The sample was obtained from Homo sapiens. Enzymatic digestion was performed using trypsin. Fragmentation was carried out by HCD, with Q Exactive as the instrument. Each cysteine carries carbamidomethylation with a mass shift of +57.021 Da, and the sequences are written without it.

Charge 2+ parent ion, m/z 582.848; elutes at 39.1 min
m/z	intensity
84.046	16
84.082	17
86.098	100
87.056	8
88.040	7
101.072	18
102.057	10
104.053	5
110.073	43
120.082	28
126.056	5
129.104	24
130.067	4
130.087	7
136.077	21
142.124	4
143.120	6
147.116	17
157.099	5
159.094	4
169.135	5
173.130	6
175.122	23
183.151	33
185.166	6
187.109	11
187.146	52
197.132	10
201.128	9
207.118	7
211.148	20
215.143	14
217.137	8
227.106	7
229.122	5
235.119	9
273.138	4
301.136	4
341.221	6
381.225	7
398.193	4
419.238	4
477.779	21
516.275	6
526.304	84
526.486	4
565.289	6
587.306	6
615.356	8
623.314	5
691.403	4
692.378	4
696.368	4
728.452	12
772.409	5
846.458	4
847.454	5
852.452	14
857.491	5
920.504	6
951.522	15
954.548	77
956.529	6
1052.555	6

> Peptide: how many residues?
The peptide has 10 residues.

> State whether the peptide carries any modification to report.
None.

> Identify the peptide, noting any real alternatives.
LPPEIQLAQR (prob. 99%)

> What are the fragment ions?
E-H2O immonium 84.05
L/I immonium 86.10
Q immonium 101.07
E immonium 102.06
y1+ 175.12
a2+ 183.15
b2+ 211.15
PE internal 227.11
b4-H2O+ 419.24
y8++ 477.78
y9++ 526.30
y6+ 728.45
y7+ 857.49
y8+ 954.55

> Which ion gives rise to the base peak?
Peak m/z 86.098 -> L/I immonium: the immonium ion of leucine or isoleucine.

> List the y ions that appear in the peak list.
y1, y6, y7, y8 and y9.